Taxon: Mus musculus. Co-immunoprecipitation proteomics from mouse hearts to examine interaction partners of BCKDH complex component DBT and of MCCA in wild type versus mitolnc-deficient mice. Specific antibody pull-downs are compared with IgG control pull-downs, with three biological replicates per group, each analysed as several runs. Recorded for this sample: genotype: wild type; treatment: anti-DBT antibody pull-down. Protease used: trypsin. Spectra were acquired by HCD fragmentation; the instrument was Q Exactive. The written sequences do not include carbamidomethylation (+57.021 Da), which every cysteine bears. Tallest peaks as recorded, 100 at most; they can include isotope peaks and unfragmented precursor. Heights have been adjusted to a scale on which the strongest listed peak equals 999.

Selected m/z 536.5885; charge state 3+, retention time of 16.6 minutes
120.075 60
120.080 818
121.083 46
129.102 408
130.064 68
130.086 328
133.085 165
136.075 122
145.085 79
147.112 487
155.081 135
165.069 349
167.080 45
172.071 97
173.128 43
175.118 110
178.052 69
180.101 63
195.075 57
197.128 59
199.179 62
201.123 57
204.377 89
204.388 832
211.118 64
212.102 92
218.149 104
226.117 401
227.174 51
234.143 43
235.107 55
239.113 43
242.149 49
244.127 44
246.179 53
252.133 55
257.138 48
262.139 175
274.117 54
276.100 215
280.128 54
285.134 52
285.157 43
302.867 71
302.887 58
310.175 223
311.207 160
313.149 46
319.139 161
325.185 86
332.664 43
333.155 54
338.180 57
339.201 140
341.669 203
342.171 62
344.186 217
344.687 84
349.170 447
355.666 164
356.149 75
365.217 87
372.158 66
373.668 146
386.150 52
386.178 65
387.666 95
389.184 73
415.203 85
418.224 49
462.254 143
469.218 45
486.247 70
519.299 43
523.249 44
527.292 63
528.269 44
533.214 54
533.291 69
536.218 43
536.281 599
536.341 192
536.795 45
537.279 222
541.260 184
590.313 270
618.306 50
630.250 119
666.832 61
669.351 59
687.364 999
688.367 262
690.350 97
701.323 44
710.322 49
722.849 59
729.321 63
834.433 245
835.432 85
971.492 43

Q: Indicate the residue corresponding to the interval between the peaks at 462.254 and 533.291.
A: The difference is 71.037, which corresponds to alanine (A), residue mass 71.037.

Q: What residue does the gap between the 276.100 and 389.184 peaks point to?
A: Peak-to-peak difference 113.084; matches leucine or isoleucine (L/I), residue mass 113.084.

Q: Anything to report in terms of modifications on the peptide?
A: Yes. To be listed: oxidation on M1 and oxidation on M4.

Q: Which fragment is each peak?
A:
687.364 y7
120.080 imm F
147.112 y1
349.170 y3
129.102 y1-H2O
226.117 int. PGA
130.086 y1-NH3
590.313 y6
688.367 y7 M+1
834.433 y8
344.186 y7(2+)
276.100 b2
541.260 int. PGAISD
262.139 y2
462.254 y4
339.201 int. PGAI
387.666 b6(2+)
212.102 b2-CH4SO
325.185 b3-CH4SO
835.432 y8 M+1
344.687 y7(2+) M+1
389.184 b3
486.247 y9(2+)
533.291 y5
372.158 b3-NH3
386.178 int. THF
666.832 y12(2+)
669.351 y7-H2O
533.214 int. M(ox)THF
386.150 int. M(ox)TH
242.149 int. GAI
710.322 b6-CH4SO
121.083 imm F M+1
244.127 y2-H2O
971.492 y9

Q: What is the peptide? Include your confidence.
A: {"M(ox)QIM(ox)THFPGAISDK": 0.99}

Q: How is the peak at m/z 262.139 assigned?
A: m/z 262.139 is assigned as y2, that is, the last 2 residues (DK), charge 1+.

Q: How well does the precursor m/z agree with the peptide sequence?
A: The error is -2.9 ppm relative to the theoretical m/z of 536.5901.

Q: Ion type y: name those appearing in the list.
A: y1, y2, y3, y4, y5, y6, y7, y8, y9 and y12.